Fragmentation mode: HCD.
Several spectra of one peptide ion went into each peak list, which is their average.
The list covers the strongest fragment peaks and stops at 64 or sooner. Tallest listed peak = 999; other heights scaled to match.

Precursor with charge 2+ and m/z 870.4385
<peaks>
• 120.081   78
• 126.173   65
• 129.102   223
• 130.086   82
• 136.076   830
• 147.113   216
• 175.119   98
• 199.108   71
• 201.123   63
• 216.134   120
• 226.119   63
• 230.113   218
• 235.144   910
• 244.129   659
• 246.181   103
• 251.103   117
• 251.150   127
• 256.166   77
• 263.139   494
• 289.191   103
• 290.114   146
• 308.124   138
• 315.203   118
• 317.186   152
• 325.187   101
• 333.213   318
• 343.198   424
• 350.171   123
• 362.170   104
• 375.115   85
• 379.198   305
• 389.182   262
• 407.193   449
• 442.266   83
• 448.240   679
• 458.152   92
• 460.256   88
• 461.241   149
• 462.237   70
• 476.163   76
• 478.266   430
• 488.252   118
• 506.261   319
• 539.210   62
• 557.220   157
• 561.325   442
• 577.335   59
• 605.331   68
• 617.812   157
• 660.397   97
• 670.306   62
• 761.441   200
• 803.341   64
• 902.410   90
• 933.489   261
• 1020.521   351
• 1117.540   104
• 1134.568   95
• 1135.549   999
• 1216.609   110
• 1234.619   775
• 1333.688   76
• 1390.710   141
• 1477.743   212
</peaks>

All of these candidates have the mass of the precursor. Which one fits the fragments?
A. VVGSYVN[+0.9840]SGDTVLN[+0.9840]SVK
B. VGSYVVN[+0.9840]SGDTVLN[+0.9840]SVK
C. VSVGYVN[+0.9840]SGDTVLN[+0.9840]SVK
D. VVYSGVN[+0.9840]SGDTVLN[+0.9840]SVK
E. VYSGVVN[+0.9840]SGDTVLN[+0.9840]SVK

E.

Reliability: 99%
Identified fragments:
y1+ 147.113
y2+ 246.181
y3+ 333.213
y4+ 448.240
y5+ 561.325
y6+ 660.397
y7+ 761.441
y9+ 933.489
y10+ 1020.521
y11+ 1135.549
y12+ 1234.619
y12++ 617.812
y13+ 1333.688
y14+ 1390.710
y15+ 1477.743
b2+ 263.139
b3+ 350.171
b4+ 407.193
b5+ 506.261
b6+ 605.331
y1-H2O+ 129.102
y1-NH3+ 130.086
y3-H2O+ 315.203
y11-H2O+ 1117.540
y12-H2O+ 1216.609
b4-H2O+ 389.182
b5-H2O+ 488.252
a2+ 235.144
a4+ 379.198
a5+ 478.266
a6+ 577.335
internal TV 201.123
internal SGV-H2O 226.119
internal SGV 244.129
internal YS 251.103
internal GVV 256.166
internal YSG-H2O 290.114
internal YSG 308.124
internal SGVV 343.198
internal N[+0.9840]SGD 375.115
imm(Y) 136.076